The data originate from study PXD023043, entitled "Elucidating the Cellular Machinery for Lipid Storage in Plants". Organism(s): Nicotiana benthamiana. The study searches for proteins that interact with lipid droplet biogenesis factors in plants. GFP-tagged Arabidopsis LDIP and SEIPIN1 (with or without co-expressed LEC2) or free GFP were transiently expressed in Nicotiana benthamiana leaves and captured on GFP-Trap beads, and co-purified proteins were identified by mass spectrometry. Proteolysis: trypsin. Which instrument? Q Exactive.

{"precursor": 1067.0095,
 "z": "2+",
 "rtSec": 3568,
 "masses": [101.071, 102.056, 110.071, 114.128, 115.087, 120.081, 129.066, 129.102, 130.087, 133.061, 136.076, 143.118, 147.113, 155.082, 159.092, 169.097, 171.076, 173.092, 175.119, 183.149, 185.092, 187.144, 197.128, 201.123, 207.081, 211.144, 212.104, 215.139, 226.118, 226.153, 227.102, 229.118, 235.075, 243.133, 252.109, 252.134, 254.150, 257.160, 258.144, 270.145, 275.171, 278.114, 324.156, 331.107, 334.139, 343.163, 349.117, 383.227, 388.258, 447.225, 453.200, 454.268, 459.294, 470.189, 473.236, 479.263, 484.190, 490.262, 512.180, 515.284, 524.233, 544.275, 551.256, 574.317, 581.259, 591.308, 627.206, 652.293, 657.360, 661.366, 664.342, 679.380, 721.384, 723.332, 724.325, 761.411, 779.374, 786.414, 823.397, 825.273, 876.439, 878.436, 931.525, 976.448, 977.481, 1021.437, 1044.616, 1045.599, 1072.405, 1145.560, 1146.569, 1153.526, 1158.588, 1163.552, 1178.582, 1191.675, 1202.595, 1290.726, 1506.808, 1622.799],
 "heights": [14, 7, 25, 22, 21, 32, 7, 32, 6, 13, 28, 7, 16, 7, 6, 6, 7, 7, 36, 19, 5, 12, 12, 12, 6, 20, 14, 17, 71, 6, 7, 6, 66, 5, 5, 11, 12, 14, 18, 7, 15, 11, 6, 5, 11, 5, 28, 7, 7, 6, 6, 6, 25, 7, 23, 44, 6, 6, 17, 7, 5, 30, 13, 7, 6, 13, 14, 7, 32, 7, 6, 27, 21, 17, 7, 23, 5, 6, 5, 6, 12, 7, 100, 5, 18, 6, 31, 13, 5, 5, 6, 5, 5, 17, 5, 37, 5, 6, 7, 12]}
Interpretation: M(ox)SNYDTDVFLPIFDAIQK (confidence 99%)
Mods: oxidation on M1
Calculated mass: 2132.0136 Da
Matched intensity: 46%
Bonds covered: 14 of 17
Precursor neutral mass: 2132.004 Da
Stretches of unproven order: M1-S2, T6-D7, P11-I12
Annotated peaks: imm(Q) at 101.071 | imm(F) at 120.081 | y1-18 at 129.102 | y1-17 at 130.087 | imm(Y) at 136.076 | y1 at 147.113 | b2-64 at 171.076 | a2 at 207.081 | b2 at 235.075 | y2-18 at 257.160 | y2-17 at 258.144 | y2 at 275.171 | b3-18 at 331.107 | internal-FDA at 334.139 | b3 at 349.117 | y3 at 388.258 | internal-IFDA at 447.225 | y4 at 459.294 | internal-PIFD at 473.236 | b4 at 512.180 | internal-PIFDA at 544.275 | y5 at 574.317 | b5 at 627.206 | internal-PIFDAI at 657.360 | y6 at 721.384 | b7-18 at 825.273 | y8 at 931.525 | y9 at 1044.616 | b9-17 at 1072.405 | y10 at 1191.675 | y11 at 1290.726 | y13 at 1506.808